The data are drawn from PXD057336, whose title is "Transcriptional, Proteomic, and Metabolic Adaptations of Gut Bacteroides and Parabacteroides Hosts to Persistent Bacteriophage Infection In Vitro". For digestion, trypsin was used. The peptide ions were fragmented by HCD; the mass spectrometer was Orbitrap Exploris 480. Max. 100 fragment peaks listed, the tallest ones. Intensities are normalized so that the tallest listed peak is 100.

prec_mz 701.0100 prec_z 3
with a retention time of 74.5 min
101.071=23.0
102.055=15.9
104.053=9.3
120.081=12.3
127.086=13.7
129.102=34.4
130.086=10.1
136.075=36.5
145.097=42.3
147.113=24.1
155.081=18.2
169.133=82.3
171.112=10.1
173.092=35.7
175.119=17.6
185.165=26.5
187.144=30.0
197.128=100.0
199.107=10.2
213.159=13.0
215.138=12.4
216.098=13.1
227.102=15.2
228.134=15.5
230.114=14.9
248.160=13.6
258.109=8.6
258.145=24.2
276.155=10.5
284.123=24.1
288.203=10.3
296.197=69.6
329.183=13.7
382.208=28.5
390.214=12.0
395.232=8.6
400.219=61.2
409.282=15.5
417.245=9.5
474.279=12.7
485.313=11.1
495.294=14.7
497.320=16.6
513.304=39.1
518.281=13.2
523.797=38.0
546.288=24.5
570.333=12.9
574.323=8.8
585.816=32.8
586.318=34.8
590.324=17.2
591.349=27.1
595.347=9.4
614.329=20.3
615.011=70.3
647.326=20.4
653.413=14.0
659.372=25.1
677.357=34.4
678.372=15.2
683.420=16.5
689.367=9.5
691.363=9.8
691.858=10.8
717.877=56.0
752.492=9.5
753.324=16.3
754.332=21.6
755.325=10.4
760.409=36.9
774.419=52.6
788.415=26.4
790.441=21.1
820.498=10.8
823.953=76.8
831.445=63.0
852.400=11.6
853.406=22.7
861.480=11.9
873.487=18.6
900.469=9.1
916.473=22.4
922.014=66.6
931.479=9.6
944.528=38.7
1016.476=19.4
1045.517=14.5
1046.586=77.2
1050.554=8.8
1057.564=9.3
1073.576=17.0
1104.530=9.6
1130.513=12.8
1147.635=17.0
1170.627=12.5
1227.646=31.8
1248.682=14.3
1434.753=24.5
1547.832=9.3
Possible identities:
1) TIQDELGGGGQEQEIEELR, probability 90%
Chemical formula: C86H141N25O36
Explained intensity: 17%
Backbone bonds with an ion: 9 of 18
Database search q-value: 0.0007
Precursor neutral mass: 2100.008 Da
Order taken from the database: T1-I2, Q3-Q11
Marked peaks: 101.071 -> Q immonium; 102.055 -> E immonium; 175.119 -> y1+; 187.144 -> a2+; 197.128 -> b2-H2O+; 215.138 -> b2+; 288.203 -> y2+; 400.219 -> y3-NH3+; 417.245 -> y3+; 546.288 -> y4+; 659.372 -> y5+; 788.415 -> y6+; 853.406 -> b9-H2O+; 916.473 -> y7+; 1045.517 -> y8+
Another precursor seems to contribute: SGIPVVIGETTPETKPVFTK/3 at m/z 700.73, with 147.113 -> y1+; 248.160 -> y2+; 258.145 -> b3+; 395.232 -> y3+; 591.349 -> y5+; 820.498 -> y7+; 1046.586 -> y9+; 1147.635 -> y10+; 1248.682 -> y11+; 1434.753 -> y13+; 1547.832 -> y14+